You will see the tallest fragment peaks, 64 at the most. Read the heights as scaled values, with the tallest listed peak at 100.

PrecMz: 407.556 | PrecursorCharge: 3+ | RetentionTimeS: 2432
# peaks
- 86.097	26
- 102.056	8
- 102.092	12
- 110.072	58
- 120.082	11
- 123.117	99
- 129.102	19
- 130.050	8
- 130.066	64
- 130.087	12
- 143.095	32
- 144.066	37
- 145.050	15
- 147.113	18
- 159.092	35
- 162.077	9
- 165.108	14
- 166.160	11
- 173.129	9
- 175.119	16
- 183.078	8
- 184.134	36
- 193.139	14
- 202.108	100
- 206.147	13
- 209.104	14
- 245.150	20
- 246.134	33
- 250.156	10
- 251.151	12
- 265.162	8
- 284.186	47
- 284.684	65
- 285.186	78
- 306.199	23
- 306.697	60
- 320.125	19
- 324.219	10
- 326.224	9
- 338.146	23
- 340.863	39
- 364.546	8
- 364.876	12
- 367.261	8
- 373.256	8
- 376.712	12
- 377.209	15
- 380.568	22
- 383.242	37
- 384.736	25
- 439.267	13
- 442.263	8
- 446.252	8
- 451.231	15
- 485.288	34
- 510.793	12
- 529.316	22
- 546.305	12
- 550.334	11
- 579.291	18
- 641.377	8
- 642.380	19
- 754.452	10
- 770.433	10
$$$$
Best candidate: ELSLVEVEFR [likely, 80%]
Observed mass: 1219.646 Da
Annotated peaks: 86.097: Imm-L/I | 102.056: a1 | 120.082: Imm-F | 175.119: y1 | 446.252: y7^2 | 451.231: y3 | 546.305: y9^2 | 770.433: b7

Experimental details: The sample material stems from Mus musculus. enzyme=trypsin. Fragmentation by HCD; spectra measured on Q Exactive HF.